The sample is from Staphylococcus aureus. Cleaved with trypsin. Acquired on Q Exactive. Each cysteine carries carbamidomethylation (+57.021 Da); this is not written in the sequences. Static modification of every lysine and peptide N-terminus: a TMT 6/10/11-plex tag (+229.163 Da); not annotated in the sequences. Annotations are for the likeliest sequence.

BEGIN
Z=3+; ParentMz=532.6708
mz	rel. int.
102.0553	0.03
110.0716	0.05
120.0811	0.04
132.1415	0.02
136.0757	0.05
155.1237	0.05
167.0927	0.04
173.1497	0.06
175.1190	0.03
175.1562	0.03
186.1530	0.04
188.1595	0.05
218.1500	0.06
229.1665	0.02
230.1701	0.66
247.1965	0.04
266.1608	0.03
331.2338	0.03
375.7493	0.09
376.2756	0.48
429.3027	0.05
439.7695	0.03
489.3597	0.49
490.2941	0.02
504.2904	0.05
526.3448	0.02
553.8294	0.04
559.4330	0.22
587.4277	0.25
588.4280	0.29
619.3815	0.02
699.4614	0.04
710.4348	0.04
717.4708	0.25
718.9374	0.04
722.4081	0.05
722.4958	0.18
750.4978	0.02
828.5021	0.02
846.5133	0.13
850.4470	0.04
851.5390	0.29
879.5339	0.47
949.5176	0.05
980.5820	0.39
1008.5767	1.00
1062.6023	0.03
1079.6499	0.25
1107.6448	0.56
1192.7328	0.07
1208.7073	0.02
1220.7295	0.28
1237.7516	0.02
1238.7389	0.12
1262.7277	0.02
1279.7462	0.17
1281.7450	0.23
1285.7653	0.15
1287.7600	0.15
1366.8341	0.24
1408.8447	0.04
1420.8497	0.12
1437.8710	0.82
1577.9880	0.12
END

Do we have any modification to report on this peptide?
No.

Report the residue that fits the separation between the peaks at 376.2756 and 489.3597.
The spacing of 113.0841 matches leucine or isoleucine (L/I), whose residue mass is 113.0841.

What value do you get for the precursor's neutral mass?
1594.991 Da, from (m/z − 1.00728) × 3.

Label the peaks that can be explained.
376.28 is y1, 489.36 is y2, 588.43 is y3, 717.47 is y4, 846.51 is y5, 587.43 is b1, 750.50 is b2, 375.75 is b2++, 879.53 is b3, 1008.58 is b4, 1107.64 is b5, 1220.73 is b6, 699.46 is y4-H2O, 828.50 is y5-H2O, 559.43 is a1, 722.50 is a2, 851.54 is a3, 980.58 is a4, 1079.65 is a5, 1192.73 is a6, 102.06 is imm E, 136.08 is imm Y, 230.17 is cleaved tag

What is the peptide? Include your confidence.
1. KYEEVLK | very high, 99%

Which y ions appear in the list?
y1, y2, y3, y4 and y5.